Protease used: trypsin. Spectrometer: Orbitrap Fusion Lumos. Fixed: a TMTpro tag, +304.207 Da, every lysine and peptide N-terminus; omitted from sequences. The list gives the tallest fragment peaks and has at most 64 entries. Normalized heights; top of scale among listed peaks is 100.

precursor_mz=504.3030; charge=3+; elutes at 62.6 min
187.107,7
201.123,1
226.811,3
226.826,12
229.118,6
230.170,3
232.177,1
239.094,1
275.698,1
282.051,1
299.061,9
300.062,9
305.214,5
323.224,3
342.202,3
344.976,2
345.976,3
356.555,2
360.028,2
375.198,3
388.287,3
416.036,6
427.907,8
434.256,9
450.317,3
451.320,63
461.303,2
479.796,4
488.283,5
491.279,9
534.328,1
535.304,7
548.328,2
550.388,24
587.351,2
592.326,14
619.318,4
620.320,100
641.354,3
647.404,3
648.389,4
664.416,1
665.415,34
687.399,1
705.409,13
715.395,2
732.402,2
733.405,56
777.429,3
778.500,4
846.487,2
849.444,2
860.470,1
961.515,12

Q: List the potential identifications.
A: EGEIIDVK - 99%

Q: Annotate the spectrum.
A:
int. ID-CO	201.12
int. ID	229.12
y2++	275.70
tag ion	305.21
int. IID	342.20
b1	434.26
y1	451.32
b2	491.28
y2	550.39
a3	592.33
b3	620.32
y3-H2O	647.40
y3-NH3	648.39
y3	665.42
a4	705.41
b4-H2O	715.40
b4	733.41
y4	778.50
b5	846.49
b6	961.52

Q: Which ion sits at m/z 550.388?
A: The peak at m/z 550.388 is y2: the last 2 residues (VK), charge 1+.

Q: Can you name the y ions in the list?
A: y1, y2, y3 and y4.

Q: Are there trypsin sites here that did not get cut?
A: Zero missed sites.